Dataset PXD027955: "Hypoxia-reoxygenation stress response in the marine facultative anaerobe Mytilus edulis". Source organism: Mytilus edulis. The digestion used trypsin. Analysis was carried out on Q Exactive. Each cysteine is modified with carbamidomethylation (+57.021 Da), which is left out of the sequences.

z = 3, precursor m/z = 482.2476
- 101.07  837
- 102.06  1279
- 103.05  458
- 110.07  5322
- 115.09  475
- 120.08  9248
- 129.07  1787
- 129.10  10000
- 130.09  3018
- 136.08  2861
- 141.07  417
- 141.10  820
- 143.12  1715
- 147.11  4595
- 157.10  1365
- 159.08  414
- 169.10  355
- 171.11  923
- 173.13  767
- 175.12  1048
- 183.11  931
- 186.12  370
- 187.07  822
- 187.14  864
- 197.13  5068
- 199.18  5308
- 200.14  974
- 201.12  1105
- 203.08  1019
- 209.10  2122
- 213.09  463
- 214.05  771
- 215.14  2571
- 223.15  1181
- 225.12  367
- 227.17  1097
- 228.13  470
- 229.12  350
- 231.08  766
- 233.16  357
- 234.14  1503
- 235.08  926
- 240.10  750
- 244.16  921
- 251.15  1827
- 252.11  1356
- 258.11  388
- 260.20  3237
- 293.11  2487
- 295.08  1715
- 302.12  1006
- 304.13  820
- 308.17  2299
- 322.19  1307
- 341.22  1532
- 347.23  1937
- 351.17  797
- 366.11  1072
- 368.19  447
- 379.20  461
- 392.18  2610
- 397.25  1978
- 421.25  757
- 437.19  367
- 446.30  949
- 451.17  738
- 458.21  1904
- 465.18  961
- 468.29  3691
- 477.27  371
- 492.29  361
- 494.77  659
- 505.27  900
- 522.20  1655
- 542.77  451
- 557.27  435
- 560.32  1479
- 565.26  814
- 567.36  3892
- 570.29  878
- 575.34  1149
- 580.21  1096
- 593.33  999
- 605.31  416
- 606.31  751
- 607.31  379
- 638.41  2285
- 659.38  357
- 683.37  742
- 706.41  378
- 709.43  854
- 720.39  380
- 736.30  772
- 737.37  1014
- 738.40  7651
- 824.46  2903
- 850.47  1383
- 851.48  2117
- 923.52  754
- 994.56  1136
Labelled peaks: 147.11 [y1], 260.20 [y2], 397.25 [y3], 468.29 [y4], 567.36 [y5], 709.43 [y7], 824.46 [y8], 923.52 [y9], 994.56 [y10], 157.10 [b2], 304.13 [b3], 451.17 [b4], 522.20 [b5], 736.30 [b7], 130.09 [y1-NH3], 458.21 [b5-CH4SO], 557.27 [b6-CH4SO], 129.10 [a2], 258.11 [int(DAA)], 308.17 [int(VAH)], 322.19 [int(AHL)], 366.11 [int(M[Oxidation]M[Oxidation]A)], 379.20 [int(AVAH)], 421.25 [int(VAHL)], 465.18 [int(VM[Oxidation]M[Oxidation]A)], 110.07 [imm. H]
Candidate: GVM[Oxidation]M[Oxidation]AVDAAVAHLK
Probability correct: 0.99
Modified residues: oxidation on M3 and oxidation on M4
Monoisotopic mass: 1443.7214 Da
Bond coverage: 11 of 13
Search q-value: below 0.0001
Protein: Heat shock protein 60 (MEDL_10529, A0A8S3QF81)
Species: Mytilus edulis
Observed mass: 1443.721 Da